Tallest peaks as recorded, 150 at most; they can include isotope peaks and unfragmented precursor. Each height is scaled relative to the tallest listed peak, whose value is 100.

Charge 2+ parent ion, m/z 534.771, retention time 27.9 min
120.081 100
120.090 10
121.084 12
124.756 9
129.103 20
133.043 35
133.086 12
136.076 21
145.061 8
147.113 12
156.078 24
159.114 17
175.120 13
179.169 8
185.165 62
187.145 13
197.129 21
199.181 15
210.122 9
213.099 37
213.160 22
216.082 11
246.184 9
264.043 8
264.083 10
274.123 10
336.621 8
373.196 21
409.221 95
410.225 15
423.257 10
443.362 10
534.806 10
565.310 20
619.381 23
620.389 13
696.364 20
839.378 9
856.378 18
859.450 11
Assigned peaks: y1 (156.078), y2 (213.099), y4 (409.221), y6 (565.310), y8 (856.378), b2 (213.160), b3 (373.196), a2 (185.165), imm. C(cam) (133.043), y4 M+1 (410.225)
Leading candidate: VLC(cam)MGVPVGH (confident, 99%)
PTMs: carbamidomethylation on C3
Calculated mass: 1067.5256 Da
Explained intensity: 43%
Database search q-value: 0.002
Peptide ends: one end was not made by the enzyme

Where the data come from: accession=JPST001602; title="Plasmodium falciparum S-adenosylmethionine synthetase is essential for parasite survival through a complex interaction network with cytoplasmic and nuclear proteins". Conditions of this sample: organism: Plasmodium falciparum; strain: NF54; extract: streptavidin pull-down of biotinylated proteins; method: nanoLC-MS/MS Orbitrap Exploris 480 DDA positive mode. Proteins were cut into peptides with trypsin. Precursors were fragmented using HCD.